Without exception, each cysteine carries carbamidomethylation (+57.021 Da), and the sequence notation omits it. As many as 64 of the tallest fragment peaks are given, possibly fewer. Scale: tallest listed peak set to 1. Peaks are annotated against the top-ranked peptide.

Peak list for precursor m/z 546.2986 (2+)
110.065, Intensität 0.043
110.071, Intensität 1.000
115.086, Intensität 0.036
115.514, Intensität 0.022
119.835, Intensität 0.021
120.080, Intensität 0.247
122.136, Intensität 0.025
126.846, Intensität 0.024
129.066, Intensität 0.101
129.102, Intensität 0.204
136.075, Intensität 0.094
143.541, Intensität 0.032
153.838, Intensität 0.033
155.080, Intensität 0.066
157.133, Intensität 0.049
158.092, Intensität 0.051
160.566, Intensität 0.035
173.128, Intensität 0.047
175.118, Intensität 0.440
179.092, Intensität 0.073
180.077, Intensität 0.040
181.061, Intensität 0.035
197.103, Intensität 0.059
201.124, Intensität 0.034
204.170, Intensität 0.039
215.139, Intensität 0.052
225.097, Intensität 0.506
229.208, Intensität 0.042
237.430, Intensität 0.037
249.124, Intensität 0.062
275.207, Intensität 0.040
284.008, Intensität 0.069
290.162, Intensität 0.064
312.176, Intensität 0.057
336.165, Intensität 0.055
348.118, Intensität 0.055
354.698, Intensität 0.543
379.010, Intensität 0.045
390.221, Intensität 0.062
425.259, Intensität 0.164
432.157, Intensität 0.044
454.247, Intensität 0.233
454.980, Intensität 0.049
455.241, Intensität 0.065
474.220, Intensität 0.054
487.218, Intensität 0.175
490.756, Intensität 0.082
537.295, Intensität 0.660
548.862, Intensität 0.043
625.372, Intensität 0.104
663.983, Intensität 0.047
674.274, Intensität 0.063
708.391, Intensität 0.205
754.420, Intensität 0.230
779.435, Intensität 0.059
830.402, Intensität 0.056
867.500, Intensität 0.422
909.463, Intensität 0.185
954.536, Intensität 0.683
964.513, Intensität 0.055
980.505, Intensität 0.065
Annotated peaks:
- 110.071: H immonium
- 954.536: y(8)
- 537.295: p-H2O++
- 225.097: b(2)
- 175.118: y(1)
- 867.500: y(7)
- 754.420: y(6)
- 425.259: y(3)
- 625.372: y(5)
- 197.103: a(2)
- 312.176: y(2)
- 158.092: y(1)-NH3
- 173.128: int(SL-CO)
- 201.124: int(SL)
Candidate: HSLESLIHR
How sure: near certain
Modifications: none
Theoretical neutral mass: 1090.5883 Da
Mass error: -5.2 ppm
Share of listed intensity explained: 54%
Source protein: Mediator of RNA polymerase II transcription subunit 18 (MED18, Q9BUE0)
Protein positions: 30-38
Organism: Homo sapiens
Observed mass: 1090.583 Da
Order taken from the database: S5-L6

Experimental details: Species: Homo sapiens. Peptides were fragmented with HCD.